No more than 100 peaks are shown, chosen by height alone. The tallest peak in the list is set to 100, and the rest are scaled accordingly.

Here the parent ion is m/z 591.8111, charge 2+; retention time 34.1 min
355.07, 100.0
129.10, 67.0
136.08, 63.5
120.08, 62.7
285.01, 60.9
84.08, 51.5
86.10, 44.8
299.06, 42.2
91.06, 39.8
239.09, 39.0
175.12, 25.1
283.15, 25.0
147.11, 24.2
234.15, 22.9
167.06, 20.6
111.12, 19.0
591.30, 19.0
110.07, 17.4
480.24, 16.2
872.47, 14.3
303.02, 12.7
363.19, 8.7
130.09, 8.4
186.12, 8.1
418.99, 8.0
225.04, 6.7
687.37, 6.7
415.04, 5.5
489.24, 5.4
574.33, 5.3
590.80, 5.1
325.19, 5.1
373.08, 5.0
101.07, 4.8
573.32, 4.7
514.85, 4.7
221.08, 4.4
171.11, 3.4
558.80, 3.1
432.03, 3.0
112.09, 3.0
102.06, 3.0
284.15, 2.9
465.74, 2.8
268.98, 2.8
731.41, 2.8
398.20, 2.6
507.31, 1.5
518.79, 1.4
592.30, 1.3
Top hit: FYGKNPIESK, 0.99
Mods: none
Mass error: -0.4 ppm
Matched intensity: 45%
Bond coverage: 6 of 9
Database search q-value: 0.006
Labelled peaks: 147.11 y1, 234.15 y2, 363.19 y3, 573.32 y5, 687.37 y6, 872.47 y8, 129.10 y1-H2O, 130.09 y1-NH3, 283.15 a2, 325.19 int NPI, 84.08 imm K-NH3, 86.10 imm L/I, 102.06 imm E, 120.08 imm F, 136.08 imm Y, 284.15 a2 isotope

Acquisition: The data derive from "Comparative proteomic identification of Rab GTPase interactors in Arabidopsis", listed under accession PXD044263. In terms of species, the sample is from Arabidopsis thaliana. The sample: strain: Col-0; material: roots; treatment: naphthyl acetic acid; dose: 5 µM; time: 3 days after treatment (17 days growth); medium: 0.3x Murashige and Skoog, 1% sucrose, liquid; extract: anti-GFP co-immunoprecipitation of crosslinked microsomes. The protease used was trypsin. Source instrument: Q Exactive.